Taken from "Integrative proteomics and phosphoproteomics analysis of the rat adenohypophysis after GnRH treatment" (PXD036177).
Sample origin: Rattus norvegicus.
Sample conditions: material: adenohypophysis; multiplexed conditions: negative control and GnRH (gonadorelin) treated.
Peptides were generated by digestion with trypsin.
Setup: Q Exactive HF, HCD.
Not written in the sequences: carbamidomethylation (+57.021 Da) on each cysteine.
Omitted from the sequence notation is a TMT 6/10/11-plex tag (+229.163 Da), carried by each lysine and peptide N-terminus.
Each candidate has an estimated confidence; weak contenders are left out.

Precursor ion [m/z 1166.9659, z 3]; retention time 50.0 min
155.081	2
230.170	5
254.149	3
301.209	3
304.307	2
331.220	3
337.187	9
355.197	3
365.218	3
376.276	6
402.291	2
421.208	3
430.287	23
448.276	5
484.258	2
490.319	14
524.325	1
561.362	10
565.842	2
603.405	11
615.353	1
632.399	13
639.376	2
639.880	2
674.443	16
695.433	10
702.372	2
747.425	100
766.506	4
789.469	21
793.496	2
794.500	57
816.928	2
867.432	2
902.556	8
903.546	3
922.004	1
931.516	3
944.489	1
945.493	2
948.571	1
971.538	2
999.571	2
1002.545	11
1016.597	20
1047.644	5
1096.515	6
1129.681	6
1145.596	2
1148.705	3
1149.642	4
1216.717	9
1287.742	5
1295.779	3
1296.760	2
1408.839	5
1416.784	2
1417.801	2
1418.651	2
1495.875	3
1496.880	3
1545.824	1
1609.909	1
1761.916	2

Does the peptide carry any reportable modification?
Yes, the peptide is modified: deamidation on N26.

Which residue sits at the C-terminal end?
K, that is, lysine.

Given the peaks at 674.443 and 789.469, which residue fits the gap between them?
For a gap of 115.026, the match is asparagine (N) with deamidation, with residue mass 115.027.

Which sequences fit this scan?
TVPPAVPGVTFLSGGQSEEEASINLN[+0.9840]AINK, 99%

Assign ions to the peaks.
int. PG 155.081, intact tag 230.170, int. VPG 254.149, b1+ 331.220, int. PGVT 355.197, int. VPPA 365.218, y1+ 376.276, a2+ 402.291, b2+ 430.287, y2+ 490.319, y3+ 603.405, int. PGVTFL 615.353, y4+ 674.443, b5+ 695.433, a6+ 766.506, y5+ 789.469, b6+ 794.500, y6+ 902.556, y15++ 945.493, b8+ 948.571, y7-NH3+ 999.571, y7+ 1016.597, b9+ 1047.644, y8+ 1129.681, b10+ 1148.705, y9+ 1216.717, y10+ 1287.742, b11+ 1295.779, b12+ 1408.839, y11+ 1416.784, b13+ 1495.875, b13+ iso1 1496.880, y12+ 1545.824, b15+ 1609.909, y14+ 1761.916

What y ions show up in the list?
y1, y2, y3, y4, y5, y6, y7, y8, y9, y10, y11, y12, y14 and y15.

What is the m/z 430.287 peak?
The peak at m/z 430.287 is the ion b2+, which here means the first 2 residues (TV), charge 1+.

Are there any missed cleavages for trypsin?
None.

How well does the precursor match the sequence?
A theoretical m/z of 1166.9626 puts the error at +2.8 ppm.